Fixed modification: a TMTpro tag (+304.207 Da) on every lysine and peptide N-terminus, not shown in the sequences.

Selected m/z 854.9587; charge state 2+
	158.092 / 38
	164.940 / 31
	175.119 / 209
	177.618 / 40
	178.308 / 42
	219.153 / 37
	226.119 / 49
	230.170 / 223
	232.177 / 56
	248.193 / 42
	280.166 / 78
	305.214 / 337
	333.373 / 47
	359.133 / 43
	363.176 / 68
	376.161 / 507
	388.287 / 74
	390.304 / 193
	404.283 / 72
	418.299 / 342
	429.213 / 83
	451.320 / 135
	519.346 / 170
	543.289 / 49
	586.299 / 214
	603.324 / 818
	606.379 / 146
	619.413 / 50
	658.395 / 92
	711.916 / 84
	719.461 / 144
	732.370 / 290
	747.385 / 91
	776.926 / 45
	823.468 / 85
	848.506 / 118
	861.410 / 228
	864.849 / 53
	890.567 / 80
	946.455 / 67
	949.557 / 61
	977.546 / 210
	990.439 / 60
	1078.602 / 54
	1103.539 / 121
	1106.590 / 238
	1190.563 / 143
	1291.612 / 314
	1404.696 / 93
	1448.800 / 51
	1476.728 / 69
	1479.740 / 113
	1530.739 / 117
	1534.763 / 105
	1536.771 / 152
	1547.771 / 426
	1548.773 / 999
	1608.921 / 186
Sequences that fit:
#1 LTSIEEEPLW(+31.99)R 90%
Mods: dioxidation on W10
Precursor mass error: +1.4 ppm
Explained intensity: 55%
Bonds covered: 8 of 10
Protein match: Sodium/glucose cotransporter 4 (Slc5a9, Q8VDT1)
Location: 653-663
Taxon: Mus musculus
Observed mass: 1707.903 Da
Stretches of unproven order: P8-W10
Matched peaks:
- y1 +R, 175.119
- y4 +PLW(+31.99), 603.324
- y5 +E, 732.370
- y6 +E, 861.410
- y8 +IE, 1103.539
- y9 +S, 1190.563
- y10 +T, 1291.612
- b1 +L, 418.299
- b2 +T, 519.346
- b3 +S, 606.379
- b4 +I, 719.461
- b5 +E, 848.506
- b6 +E, 977.546
- b7 +E, 1106.590
- y1-NH3, 158.092
- y2-NH3, 376.161
- y4-NH3, 586.299
- a1, 390.304
- a6, 949.557
- a7, 1078.602
- internal PLW(+31.99), 429.213
- intact tag, 305.214

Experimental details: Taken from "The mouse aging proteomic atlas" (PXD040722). The sample analysed here came from Mus musculus. Recorded for this sample: strain: C57BL/6J; genotype: wild type; mixed in run: ages 6, 15, 24 and 30 months. The peptides come from proteins digested with trypsin. Mass spectrometer used: Orbitrap Fusion Lumos.